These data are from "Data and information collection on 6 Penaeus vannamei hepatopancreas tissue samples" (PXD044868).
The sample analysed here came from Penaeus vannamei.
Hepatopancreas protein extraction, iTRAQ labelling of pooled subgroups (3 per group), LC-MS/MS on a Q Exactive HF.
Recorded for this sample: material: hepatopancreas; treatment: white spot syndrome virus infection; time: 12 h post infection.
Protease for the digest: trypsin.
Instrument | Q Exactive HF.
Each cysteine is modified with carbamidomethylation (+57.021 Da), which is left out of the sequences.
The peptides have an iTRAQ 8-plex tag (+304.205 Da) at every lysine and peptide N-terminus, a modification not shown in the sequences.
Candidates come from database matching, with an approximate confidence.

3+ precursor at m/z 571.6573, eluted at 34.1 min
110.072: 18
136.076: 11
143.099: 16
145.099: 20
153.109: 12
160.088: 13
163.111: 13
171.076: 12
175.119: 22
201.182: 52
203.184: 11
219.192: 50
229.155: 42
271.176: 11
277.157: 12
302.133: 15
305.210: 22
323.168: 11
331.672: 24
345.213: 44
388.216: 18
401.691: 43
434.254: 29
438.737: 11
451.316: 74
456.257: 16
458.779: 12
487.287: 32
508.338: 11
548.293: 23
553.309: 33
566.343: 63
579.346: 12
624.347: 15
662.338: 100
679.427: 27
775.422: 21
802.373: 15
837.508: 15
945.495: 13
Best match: ENNLTSALDK
Chance of being right: 99%
Runners-up: n/a
Mass error: -3.8 ppm
Explained intensity: 37%
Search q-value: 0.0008
Organism: Penaeus vannamei
Residues the ladder does not order: T5-A7
Fragment annotation:
* 305.21 = whole tag
* 434.25 = b1
* 451.32 = y1
* 548.29 = b2
* 566.34 = y2
* 662.34 = b3
* 679.43 = y3
* 775.42 = b4
* 945.50 = b6-H2O